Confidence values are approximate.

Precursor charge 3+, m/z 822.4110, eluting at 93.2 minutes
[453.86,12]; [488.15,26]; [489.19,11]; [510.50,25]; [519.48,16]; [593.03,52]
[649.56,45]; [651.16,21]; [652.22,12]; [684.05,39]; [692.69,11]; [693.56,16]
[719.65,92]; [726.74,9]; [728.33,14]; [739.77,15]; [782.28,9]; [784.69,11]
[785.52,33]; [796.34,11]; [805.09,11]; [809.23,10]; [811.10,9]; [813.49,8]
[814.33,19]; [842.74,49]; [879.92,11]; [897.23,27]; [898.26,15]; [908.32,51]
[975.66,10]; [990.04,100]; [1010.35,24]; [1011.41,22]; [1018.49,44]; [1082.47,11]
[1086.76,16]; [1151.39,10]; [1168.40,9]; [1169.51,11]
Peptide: [+229.1629]-HNQVESIFLSAIDMYGHQF
Est. probability: 99%
Modifications: a TMT 6/10/11-plex tag on the N-terminus | Theoretical neutral mass: 2464.2048 Da | Precursor error: +2.6 ppm | Matched intensity: 51% | Bonds covered: 11 of 18 | Precursor neutral mass: 2464.211 Da | Specificity: one end was not made by the enzyme
Interpreted peaks:
488.15: y4
489.19: y4 iso1
519.48: b7++
593.03: b8++
649.56: b9++
651.16: y5
684.05: b10-H2O++
692.69: b10++
728.33: b11++
782.28: y6
842.74: b13++
897.23: y7
898.26: y7 iso1
908.32: b14++
1010.35: y8
1018.49: b16++
1086.76: b17++
1168.40: y10

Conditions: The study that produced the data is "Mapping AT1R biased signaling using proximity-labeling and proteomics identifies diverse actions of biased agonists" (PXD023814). Source species: Homo sapiens. Conditions of this sample: material: cells (streptavidin-enriched proximity-labeled proteins); genotype: doxycycline-inducible AT1R-APEX overexpression; extract: biotin-streptavidin enrichment; method: TMT multiplexed labeling, Orbitrap. Proteolytic enzyme: trypsin. Precursor fragmentation: CID. MS2 resolution: low (0.5 m/z tolerance).